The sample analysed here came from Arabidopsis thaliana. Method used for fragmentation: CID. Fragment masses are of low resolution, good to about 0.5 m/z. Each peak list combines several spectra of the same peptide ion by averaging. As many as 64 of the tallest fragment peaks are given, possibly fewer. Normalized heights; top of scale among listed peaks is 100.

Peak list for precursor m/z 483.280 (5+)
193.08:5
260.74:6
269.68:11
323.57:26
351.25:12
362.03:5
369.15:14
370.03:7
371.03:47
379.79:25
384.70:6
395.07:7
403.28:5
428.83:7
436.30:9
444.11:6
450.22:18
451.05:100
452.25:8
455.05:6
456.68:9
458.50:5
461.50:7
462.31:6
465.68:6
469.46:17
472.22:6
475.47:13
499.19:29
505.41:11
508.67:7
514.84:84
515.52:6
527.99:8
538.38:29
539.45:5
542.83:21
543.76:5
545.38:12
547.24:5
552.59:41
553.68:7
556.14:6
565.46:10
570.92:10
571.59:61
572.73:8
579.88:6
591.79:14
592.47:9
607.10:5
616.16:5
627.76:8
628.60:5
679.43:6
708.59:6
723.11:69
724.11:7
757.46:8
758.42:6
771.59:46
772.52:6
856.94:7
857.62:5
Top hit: (itraq8)-K(itraq8)YPGGAFDPLGYSK(itraq8)
Confidence: firm, 99%
PTMs: an iTRAQ 8-plex tag on the N-terminus, an iTRAQ 8-plex tag on K1 and an iTRAQ 8-plex tag on K14
Monoisotopic mass: 2411.3617 Da
Explained intensity: 38%
Cleavages seen: 8 of 13
Protein match: Chlorophyll a-b binding protein 6, chloroplastic (LHCA1, Q01667)
Residues: 166-179
Protein's organism: Arabidopsis thaliana
Residues the ladder does not order: Y2-P3, G4-A6, F7-D8, S13-K14
Ions assigned: 451.05 b2^2 or y1 | 723.11 b8^2 | 771.59 b9^2 | 538.38 y2 | 499.19 b3^2 | 379.79 y4^2 | 591.79 b6^2 | 369.15 b1^2 | 351.25 y3^2 | 269.68 y2^2 | 436.30 y5^2 | 708.59 y11^2 | 539.45 y2 iso1